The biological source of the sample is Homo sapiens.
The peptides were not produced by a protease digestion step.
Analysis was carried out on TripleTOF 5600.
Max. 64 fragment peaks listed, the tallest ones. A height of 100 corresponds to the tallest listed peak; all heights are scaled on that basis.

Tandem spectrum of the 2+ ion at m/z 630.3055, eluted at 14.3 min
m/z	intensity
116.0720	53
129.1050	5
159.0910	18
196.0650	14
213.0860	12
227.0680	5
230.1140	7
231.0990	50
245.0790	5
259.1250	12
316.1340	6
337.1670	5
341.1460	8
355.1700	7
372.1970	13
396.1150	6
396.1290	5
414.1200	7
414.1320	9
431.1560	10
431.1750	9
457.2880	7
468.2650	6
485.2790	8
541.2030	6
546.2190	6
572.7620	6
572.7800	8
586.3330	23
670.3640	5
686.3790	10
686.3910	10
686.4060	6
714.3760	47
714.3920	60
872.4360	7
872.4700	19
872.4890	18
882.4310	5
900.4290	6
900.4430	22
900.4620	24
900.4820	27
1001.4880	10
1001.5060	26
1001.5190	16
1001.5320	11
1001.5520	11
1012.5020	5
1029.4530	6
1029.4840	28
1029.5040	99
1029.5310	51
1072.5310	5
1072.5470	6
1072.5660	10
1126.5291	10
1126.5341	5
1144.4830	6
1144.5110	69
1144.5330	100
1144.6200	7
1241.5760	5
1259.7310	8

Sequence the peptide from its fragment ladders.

In neutral form, the 2+ precursor at m/z 630.3055 has a mass of 1258.596 Da.

y ions in order from the C-terminus, measured from water plus a proton (19.018):
y1 116.0720: +97.0542 = P
y2 231.0990: +115.0270 = D
y4 546.2190: +315.1200 = tentatively E + W, order unknown
Delta (MH+ - last y): 713.38 = an unresolved gap

From a start of one proton (1.007), the b ions read from the N-terminal end:
b(n) 372.1970: +371.1897 = an unresolved gap
b(n) 485.2790: +113.0820 = L/I
b(n) 586.3330: +101.0540 = T
b(n) 714.3920: +128.0590 = Q
b(n) 900.4620: +186.0700 = W
b(n) 1029.5040: +129.0420 = E
b(n) 1144.5330: +115.0290 = D
Delta (MH+ - H2O - last b): 97.06 = P

Partial sequence: [371.1897]LTQWEDP. Leu and Ile weigh the same, so both are written L.

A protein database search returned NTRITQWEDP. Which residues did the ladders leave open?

The gap of 371.1897 is NTR, calculated 371.192.
The peptide's calculated mass is 1258.594 Da.

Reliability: 99%
Ions assigned: 1144.5330 b9 | 1029.5040 b8 | 714.3920 b6 | 116.0720 y1 | 231.0990 y2 | 900.4620 b7 | 586.3330 b5 | 872.4700 a7 | 159.0910 imm. W | 1001.5190 a8 | 372.1970 b3 | 213.0860 y2-H2O | 1126.5291 b9-H2O | 431.1560 WED internal | 686.3910 a6 | 572.7800 b9++ | 485.2790 b4 | 355.1700 b3-NH3 | 457.2880 a4 | 230.1140 TQ internal | 468.2650 b4-NH3 | 546.2190 y4 | 227.0680 ED-H2O internal | 1012.5020 b8-NH3 | 245.0790 ED internal